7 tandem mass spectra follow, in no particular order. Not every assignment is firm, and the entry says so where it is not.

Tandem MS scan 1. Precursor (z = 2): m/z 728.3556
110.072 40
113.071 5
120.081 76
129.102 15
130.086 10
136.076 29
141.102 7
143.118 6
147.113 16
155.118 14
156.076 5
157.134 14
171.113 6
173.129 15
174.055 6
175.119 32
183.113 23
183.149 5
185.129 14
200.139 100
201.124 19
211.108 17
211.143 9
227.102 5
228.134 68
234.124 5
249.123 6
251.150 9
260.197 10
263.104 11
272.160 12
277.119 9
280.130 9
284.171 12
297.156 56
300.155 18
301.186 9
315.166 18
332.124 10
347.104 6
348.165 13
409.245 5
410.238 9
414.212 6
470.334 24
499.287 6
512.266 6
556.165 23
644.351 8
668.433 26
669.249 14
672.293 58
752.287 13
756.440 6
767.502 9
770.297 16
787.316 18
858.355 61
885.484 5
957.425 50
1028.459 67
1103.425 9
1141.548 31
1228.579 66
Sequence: NLSLAVADC[Carbamidomethyl]FW[Trp->Kynurenin]R
Confidence in the match: good
Matched intensity: 68%
Identified fragments:
120.081,imm. F
143.118,int AV-28
157.134,int LA-28
171.113,int AV
173.129,int LS-28
175.119,y1
183.113,int LS-18
185.129,int LA
200.139,a2
201.124,int LS
211.108,b2-17
228.134,b2
272.160,int SLA
297.156,b3-18
315.166,b3
347.104,int ADC[Carbamidomethyl]
348.165,y2-17
410.238,b4-18
499.287,b5
512.266,y3
672.293,y4
770.297,y5-17
787.316,y5
858.355,y6
957.425,y7
1028.459,y8
1141.548,y9
1228.579,y10

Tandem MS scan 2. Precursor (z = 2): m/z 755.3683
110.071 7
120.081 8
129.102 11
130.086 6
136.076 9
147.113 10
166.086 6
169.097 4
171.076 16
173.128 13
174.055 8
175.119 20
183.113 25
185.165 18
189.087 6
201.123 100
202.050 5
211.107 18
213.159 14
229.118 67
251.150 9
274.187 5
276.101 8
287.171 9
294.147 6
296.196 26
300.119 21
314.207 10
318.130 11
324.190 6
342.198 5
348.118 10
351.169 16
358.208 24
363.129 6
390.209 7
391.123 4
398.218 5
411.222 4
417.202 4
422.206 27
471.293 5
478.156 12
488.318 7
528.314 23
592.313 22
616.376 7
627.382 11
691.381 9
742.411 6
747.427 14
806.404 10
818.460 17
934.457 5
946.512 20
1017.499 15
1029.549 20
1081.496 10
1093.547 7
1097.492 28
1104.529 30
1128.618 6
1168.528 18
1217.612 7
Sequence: EVISGW[Dioxidation]DVGIAGM[Oxidation]K
Confidence in the match: good
Matched intensity: 57%
Identified fragments:
129.102,y1-18
130.086,y1-17
147.113,y1
201.123,a2
211.107,b2-18
229.118,b2
276.101,int AGM[Oxidation]
287.171,y3-64
294.147,y2
314.207,a3
324.190,b3-18
342.198,b3
351.169,y3
358.208,y4-64
363.129,int SGW[Dioxidation]
391.123,int GW[Dioxidation]D
411.222,b4-18
422.206,y4
471.293,y5-64
478.156,int SGW[Dioxidation]D
528.314,y6-64
592.313,y6
627.382,y7-64
691.381,y7
742.411,y8-64
806.404,y8
1017.499,y10-64
1081.496,y10
1104.529,y11-64
1168.528,y11
1217.612,y12-64

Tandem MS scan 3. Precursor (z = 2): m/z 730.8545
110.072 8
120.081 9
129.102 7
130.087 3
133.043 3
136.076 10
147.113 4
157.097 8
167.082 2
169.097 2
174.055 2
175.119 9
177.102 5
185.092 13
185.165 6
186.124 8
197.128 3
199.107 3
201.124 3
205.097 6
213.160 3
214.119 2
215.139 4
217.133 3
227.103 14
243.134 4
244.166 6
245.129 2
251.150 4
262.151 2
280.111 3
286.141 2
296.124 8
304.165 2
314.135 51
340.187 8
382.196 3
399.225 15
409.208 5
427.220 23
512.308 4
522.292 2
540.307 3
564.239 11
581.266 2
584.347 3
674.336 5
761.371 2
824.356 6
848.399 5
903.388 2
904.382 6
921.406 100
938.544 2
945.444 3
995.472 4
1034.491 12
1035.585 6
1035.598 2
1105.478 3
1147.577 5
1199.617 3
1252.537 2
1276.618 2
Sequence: SPEIIPGGEW[Dioxidation]TSR
Confidence in the match: good
Matched intensity: 69%
Identified fragments:
157.097,a2
167.082,b2-18
175.119,y1
185.092,b2
199.107,int PE-28
215.139,int EI-28
227.103,int PE
243.134,int EI
262.151,y2
286.141,a3
296.124,b3-18
314.135,b3
340.187,int PEI
399.225,a4
409.208,b4-18
427.220,b4
512.308,a5
522.292,b5-18
540.307,b5
564.239,y4-17
581.266,y4
824.356,y7
904.382,y8-17
921.406,y8
1034.491,y9
1147.577,y10
1276.618,y11

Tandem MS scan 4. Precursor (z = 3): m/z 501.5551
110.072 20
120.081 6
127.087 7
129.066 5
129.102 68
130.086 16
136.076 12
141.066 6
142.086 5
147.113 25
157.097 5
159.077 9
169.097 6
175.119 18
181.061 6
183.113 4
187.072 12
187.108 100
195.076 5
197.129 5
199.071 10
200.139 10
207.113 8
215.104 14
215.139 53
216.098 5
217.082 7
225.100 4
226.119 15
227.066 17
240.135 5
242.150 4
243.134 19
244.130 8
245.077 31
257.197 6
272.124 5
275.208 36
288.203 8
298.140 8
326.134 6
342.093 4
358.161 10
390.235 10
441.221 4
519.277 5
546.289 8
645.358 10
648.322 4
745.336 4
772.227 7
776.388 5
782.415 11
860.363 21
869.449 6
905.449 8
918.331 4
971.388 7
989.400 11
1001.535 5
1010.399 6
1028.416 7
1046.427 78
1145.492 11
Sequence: IEDVGEDD[Dehydrated]EEDKK
Confidence in the match: fair
Runners-up: IEDVGED[Dehydrated]DEEDKK - speculative
The fragments leave the site open.
Identified fragments under the best match:
129.102,y1-18
130.086,y1-17
147.113,y1
157.097,int VG
159.077,int GE-28
187.072,int GE
187.108,y3-17^2
199.071,int D[Dehydrated]E-28
215.104,int DV
215.139,a2
217.082,int ED-28
227.066,int D[Dehydrated]E
243.134,b2
244.130,int DK
245.077,int ED
257.197,y2-18
272.124,int DVG
275.208,y2
342.093,int EDD[Dehydrated]
358.161,b3
390.235,y3
519.277,y4
648.322,y5
745.336,y6
860.363,y7
971.388,y8-18
989.400,y8
1028.416,y9-18
1046.427,y9
1145.492,y10

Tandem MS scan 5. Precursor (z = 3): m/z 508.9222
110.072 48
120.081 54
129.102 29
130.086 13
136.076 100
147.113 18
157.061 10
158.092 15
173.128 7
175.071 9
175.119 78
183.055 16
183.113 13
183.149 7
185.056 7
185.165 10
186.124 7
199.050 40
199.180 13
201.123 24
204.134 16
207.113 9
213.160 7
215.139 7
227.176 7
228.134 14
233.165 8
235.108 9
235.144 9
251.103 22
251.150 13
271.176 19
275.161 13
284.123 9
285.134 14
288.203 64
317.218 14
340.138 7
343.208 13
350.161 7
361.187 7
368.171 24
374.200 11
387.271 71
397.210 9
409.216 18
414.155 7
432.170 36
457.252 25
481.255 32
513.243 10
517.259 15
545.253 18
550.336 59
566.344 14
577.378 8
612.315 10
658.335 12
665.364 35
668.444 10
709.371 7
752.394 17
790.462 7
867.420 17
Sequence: M[Oxidation]FHLLN[Deamidated]SDYVLR
Confidence in the match: firm
Matched intensity: 62%
Identified fragments:
110.072,imm. H
120.081,imm. F
136.076,imm. Y
158.092,y1-17
175.119,y1
185.165,int VL-28
199.180,int LL-28
213.160,int VL
227.176,int LL
251.150,int HL
271.176,y2-17
285.134,int FH
288.203,y2
368.171,b3-64
387.271,y3
414.155,b3-18
432.170,b3
481.255,b4-64
517.259,a4
545.253,b4
550.336,y4
658.335,b5
665.364,y5
709.371,b6-64
752.394,y6
867.420,y7

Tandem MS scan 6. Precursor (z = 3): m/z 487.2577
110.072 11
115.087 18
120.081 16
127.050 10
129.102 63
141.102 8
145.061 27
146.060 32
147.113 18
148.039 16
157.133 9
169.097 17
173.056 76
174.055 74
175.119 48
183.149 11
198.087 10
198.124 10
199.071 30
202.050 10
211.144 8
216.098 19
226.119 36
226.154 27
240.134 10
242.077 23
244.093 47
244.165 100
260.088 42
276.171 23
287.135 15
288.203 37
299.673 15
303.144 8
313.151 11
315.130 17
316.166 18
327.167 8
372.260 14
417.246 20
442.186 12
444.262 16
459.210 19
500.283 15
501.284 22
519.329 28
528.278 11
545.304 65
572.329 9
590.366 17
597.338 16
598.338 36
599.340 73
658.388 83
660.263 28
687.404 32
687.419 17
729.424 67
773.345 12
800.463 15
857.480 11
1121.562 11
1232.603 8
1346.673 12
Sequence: IPQSEW[Dioxidation]PAFKPK
Confidence in the match: good
Matched intensity: 22%
Identified fragments:
120.081,imm. F
129.102,y1-18
147.113,y1
183.149,a2
211.144,b2
226.154,y2-18
244.165,y2
372.260,y3
519.329,y4
590.366,y5
687.419,y6
773.345,b6
1121.562,y9
1232.603,y10-17
1346.673,y11

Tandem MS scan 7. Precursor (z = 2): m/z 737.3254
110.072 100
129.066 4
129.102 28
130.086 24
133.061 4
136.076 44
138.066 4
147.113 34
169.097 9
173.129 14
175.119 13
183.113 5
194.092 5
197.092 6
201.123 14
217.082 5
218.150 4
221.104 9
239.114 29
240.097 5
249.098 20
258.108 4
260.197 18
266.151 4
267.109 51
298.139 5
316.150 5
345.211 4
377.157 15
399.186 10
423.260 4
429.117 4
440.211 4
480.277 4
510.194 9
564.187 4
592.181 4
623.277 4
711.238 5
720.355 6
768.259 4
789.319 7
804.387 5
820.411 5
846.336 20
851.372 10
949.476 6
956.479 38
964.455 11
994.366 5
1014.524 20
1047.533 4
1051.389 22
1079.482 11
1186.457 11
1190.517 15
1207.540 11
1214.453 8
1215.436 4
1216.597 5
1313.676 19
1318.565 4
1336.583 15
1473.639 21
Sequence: HEQDID[Dehydrated]C[Carbamidomethyl]GGGYLK
Confidence in the match: good
Matched intensity: 65%
Identified fragments:
110.072,imm. H
129.102,y1-18
130.086,y1-17
136.076,imm. Y
147.113,y1
239.114,a2
240.097,int EQ-18
249.098,b2-18
258.108,int EQ
260.197,y2
267.109,b2
377.157,b3-18
423.260,y3
480.277,y4
510.194,b4
623.277,b5
851.372,y8
964.455,y9
994.366,b9
1051.389,b10
1079.482,y10
1186.457,a11
1190.517,y11-17
1207.540,y11
1214.453,b11
1318.565,y12-18
1336.583,y12
1473.639,precursor

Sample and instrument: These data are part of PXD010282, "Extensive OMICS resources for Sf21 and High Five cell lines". Species listed for the study: Spodoptera frugiperda and Trichoplusia ni. Protease used: trypsin. The peak lists were processed by MaxQuant, which moves fragments of known charge to their 1+ m/z.